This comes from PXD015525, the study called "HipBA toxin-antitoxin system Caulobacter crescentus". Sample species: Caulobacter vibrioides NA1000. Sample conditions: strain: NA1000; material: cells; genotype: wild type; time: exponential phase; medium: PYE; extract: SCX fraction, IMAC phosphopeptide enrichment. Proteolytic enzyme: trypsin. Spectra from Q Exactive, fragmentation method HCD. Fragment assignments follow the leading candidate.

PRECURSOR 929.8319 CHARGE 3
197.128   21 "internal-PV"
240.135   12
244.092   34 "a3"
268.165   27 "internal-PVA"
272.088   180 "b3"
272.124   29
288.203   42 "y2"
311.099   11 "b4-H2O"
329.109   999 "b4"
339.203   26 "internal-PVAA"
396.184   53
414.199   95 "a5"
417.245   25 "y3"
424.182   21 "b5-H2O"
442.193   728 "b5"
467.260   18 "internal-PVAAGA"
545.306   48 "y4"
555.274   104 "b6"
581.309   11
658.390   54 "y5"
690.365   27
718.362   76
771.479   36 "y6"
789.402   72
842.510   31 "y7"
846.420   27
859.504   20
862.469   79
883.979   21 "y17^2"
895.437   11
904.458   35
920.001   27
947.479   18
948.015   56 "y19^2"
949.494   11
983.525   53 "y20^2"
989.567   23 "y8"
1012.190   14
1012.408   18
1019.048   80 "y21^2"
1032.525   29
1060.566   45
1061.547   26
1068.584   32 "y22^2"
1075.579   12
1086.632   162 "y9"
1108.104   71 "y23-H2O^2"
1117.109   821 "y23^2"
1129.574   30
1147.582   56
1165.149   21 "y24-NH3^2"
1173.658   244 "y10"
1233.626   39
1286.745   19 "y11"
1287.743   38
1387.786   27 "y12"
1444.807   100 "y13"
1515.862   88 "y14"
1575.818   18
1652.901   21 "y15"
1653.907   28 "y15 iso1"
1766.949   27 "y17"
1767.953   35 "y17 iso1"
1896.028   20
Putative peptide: [+27.9949]-GADGLIPVAAGAGGHAGTLSPFALIQEIR
Posterior probability: 90%
Modifications: formylation on the N-terminus; Elemental formula: C124H199N35O38; Calculated monoisotopic mass: 2786.4715 Da; Precursor mass error: +0.8 ppm; Share of listed intensity explained: 84%; Backbone bonds with an ion: 23 of 28; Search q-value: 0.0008; Protein's organism: Caulobacter vibrioides